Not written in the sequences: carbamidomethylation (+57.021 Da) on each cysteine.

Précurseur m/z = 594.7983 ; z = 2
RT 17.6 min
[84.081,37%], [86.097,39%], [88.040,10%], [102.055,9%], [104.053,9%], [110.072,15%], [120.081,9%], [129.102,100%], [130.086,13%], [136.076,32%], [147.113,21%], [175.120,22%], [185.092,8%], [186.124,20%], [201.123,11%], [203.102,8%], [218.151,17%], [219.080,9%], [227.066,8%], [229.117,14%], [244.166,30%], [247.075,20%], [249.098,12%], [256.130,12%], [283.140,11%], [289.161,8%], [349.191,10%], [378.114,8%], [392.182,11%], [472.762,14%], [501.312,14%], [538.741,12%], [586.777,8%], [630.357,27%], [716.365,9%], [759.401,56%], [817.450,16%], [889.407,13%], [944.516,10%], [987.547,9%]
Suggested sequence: [+42.0106]-SDGKEELVNR
Match probability: 0.99
Mods: acetylation on the N-terminus | Chemical formula: C48H81N15O20 | Calculated mass: 1187.5782 Da | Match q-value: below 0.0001 | Observed mass: 1187.582 Da
Peak annotations: 759.401: y6 | 86.097: Imm-L/I | 84.081: Imm-K-NH3 | 630.357: y5 | 175.120: y1 | 472.762: y8(2+) | 501.312: y4 | 392.182: b7-H2O(2+) | 88.040: Imm-D | 944.516: y8 | 102.055: a1 | 227.066: b2-H2O | 289.161: y2

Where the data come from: The runs appear to be proteomic (1 µg total) injections of what may be sand samples, possibly extracted with acetic acid. They fall into two groups (e1 and e2) with three runs each. For digestion, trypsin was used. How were the ions fragmented? By HCD.